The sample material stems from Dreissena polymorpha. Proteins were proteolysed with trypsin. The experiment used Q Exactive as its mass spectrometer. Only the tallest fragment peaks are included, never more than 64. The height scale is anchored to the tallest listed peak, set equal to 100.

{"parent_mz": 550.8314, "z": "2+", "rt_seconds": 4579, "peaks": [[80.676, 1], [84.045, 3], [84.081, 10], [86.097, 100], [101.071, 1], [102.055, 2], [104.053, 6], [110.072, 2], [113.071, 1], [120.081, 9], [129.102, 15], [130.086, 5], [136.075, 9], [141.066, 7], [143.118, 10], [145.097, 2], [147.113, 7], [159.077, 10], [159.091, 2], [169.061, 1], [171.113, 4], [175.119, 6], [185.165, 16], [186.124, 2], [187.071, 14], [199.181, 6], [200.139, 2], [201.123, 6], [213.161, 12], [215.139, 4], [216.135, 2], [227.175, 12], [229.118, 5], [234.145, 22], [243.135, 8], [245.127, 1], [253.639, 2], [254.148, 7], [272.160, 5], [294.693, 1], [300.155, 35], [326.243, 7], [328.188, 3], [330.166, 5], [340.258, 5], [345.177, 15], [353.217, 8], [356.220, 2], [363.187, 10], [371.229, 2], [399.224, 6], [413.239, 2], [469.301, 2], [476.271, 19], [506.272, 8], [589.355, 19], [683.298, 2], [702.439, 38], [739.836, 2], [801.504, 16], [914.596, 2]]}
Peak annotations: E-H2O immonium = 84.045 | K-NH3 immonium = 84.081 | L/I immonium = 86.097 | E immonium = 102.055 | y1-H2O = 129.102 | y1-NH3 = 130.086 | y1 = 147.113 | a2 = 159.077 | b2-H2O = 169.061 | int LV-CO = 185.165 | b2 = 187.071 | int LL-CO = 199.181 | int DL-CO = 201.123 | int LV = 213.161 | int LE-CO = 215.139 | y2-H2O = 216.135 | int LL = 227.175 | int DL = 229.118 | y2 = 234.145 | int LE = 243.135 | a3 = 272.160 | b3 = 300.155 | int LVL = 326.243 | int DLV = 328.188 | int LES = 330.166 | int LLL = 340.258 | y3-H2O = 345.177 | int LLE = 356.220 | y3 = 363.187 | a4 = 371.229 | b4 = 399.224 | int LLLE = 469.301 | y4 = 476.271 | y5 = 589.355 | y6 = 702.439 | y7 = 801.504 | y8 = 914.596
Top hit: ADLVLLLESK
Match confidence: confident
Formula: C50H89N11O16 | Calculated monoisotopic mass: 1099.6489 Da | Precursor mass error: -0.6 ppm | Intensity explained: 82% | Bonds covered: 8 of 9 | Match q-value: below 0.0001 | Source protein: SAM-dependent MTase RsmB/NOP-type domain-containing protein (DPMN_169396, A0A9D4IC68) | Location: 624-633 | Taxon: Dreissena polymorpha | Neutral mass: 1099.648 Da | Residues the ladder does not order: A1-D2